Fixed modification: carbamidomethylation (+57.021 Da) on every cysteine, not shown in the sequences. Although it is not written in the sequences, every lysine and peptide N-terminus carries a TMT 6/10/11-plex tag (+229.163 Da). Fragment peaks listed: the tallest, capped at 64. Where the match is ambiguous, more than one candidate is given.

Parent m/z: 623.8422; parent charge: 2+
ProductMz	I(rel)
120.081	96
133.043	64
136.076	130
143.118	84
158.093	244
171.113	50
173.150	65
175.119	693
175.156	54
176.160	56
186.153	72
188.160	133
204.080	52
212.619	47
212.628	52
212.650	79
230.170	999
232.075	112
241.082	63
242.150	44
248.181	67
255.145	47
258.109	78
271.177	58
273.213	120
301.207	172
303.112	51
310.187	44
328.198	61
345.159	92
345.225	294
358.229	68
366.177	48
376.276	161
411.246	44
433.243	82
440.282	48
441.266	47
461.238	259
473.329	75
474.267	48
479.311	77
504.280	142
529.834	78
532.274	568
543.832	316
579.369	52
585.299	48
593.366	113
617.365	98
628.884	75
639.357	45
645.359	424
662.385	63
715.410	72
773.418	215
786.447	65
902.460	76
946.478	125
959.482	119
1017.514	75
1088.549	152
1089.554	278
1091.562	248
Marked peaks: 133.04 (Imm-C(cam)), 143.12 (GL-CO internal), 158.09 (y1-NH3), 171.11 (GL internal), 175.12 (y1), 204.08 (CA-CO internal), 230.17 (whole tag), 232.08 (CA internal), 242.15 (LQ internal), 258.11 (QE internal), 271.18 (y2-NH3), 273.21 (a1), 301.21 (b1), 328.20 (y3-NH3), 345.16 (CAL internal), 345.23 (y3), 433.24 (a2), 461.24 (b2), 474.27 (y4), 504.28 (a3), 532.27 (b3), 585.30 (y5-NH3), 617.37 (a4), 645.36 (b4), 715.41 (y6), 773.42 (b5), 786.45 (y7), 902.46 (b6), 946.48 (y8), 959.48 (b7)
First choice: ACALQEGLR
Estimated probability: 0.99
Monoisotopic mass: 1245.6702 Da
Error: -0.3 ppm
Share of listed intensity explained: 64%
Backbone bonds with an ion: 8 of 8

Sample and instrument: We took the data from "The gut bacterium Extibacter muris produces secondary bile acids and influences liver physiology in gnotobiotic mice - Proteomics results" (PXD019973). Organism: Mus musculus. Proteolysis: trypsin. Run on Q Exactive HF.